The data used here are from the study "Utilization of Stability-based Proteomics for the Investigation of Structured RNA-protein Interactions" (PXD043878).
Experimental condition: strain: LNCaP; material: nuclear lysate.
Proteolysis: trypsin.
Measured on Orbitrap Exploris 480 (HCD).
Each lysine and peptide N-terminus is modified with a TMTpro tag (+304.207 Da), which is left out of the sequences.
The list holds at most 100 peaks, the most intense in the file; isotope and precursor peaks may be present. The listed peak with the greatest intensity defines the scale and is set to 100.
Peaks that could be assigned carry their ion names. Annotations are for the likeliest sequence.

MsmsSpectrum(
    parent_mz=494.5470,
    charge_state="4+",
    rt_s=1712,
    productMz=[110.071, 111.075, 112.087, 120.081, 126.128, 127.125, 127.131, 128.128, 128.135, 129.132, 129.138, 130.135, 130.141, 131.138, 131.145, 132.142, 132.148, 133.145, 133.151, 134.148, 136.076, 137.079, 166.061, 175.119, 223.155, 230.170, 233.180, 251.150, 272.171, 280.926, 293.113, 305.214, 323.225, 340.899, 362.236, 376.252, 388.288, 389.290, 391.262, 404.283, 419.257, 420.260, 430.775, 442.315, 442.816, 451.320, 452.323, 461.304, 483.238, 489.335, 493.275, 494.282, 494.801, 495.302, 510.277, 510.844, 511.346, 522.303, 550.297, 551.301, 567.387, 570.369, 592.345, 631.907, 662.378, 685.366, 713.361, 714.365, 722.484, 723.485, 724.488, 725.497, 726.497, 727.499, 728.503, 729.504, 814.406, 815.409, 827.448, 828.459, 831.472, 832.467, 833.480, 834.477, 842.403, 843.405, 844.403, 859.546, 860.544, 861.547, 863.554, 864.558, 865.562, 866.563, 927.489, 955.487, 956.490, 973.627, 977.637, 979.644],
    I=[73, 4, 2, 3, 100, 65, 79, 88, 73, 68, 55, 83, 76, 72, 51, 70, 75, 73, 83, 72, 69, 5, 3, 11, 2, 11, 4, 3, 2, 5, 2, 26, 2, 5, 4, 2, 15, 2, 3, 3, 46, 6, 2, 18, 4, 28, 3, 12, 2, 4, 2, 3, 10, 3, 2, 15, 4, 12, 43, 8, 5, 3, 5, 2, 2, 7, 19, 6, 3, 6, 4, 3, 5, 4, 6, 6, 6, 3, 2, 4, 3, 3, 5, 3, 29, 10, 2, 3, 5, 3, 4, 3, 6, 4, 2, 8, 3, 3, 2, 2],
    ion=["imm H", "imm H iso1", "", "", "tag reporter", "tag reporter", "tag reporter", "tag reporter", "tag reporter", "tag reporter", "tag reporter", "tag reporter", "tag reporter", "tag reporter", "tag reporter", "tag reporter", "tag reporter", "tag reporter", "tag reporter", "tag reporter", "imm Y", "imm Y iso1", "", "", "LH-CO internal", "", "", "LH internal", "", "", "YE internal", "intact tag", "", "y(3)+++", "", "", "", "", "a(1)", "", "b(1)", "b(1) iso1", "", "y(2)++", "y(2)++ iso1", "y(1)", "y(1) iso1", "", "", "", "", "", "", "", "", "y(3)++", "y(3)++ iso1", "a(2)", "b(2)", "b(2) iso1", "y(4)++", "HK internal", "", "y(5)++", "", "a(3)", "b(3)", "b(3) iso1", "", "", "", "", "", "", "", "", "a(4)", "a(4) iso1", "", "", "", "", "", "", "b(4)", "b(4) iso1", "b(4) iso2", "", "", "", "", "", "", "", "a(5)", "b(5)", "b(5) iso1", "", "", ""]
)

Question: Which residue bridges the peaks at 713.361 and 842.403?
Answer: Subtraction gives 129.042, which matches the residue mass of glutamate (E) (129.043).

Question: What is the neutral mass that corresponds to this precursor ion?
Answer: 1974.159 Da. Working: subtract the proton mass 1.00728 from the m/z, then multiply by 4.

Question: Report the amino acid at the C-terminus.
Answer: Lysine, symbol K.

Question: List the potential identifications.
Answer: NMYELHKK - 0.99

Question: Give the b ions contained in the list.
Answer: b1, b2, b3, b4 and b5.

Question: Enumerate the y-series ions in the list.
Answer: y1, y2, y3, y4 and y5.

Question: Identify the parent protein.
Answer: Eukaryotic translation initiation factor 3 subunit F (EIF3F, O00303), residues 155 to 162.

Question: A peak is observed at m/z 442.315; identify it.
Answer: You are looking at y(2)++ at m/z 442.315, which corresponds to the last 2 residues (KK), charge 2+.